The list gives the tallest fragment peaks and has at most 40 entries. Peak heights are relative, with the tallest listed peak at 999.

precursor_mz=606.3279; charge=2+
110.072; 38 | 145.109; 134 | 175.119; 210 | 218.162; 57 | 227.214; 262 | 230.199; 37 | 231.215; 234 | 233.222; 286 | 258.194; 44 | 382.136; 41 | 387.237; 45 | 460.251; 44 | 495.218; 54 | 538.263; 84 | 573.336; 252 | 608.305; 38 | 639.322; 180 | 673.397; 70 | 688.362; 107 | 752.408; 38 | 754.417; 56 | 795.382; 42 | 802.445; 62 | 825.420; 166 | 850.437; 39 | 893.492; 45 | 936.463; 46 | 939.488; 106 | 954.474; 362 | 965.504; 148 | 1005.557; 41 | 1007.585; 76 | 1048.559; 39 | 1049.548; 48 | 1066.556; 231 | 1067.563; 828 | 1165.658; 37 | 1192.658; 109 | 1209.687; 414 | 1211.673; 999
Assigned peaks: y1 = 175.119, y4 = 460.251, y5 = 573.336, y6 = 688.362, y7 = 825.420, y8 = 954.474, b1 = 258.194, b2 = 387.237, b4 = 639.322, b5 = 752.408, y8-H2O = 936.463, a1 = 230.199, int(EHD) = 382.136, int(EHDL) = 495.218, Imm-H = 110.072, whole tag = 145.109
ID: (itraq4)-IEHDLLGDR, 99%
Molecular formula: C49[13C]3H86N15[15N]O17 | Calculated mass: 1210.6428 Da | Error: -1.3 ppm | Bonds covered: 6 of 8 | Neutral mass: 1210.641 Da

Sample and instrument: The sample was taken from Neisseria gonorrhoeae. Conditions of this sample: material: cells; medium: GC agar; time: 20 h growth; extract: whole-cell lysate, tryptic peptides; itraq channels: reference strain ATCC 49226 (114) and three cephalosporin-resistant clinical isolates (115, 116, 117). Peptides were produced with trypsin as the protease. Instrument used: Q Exactive.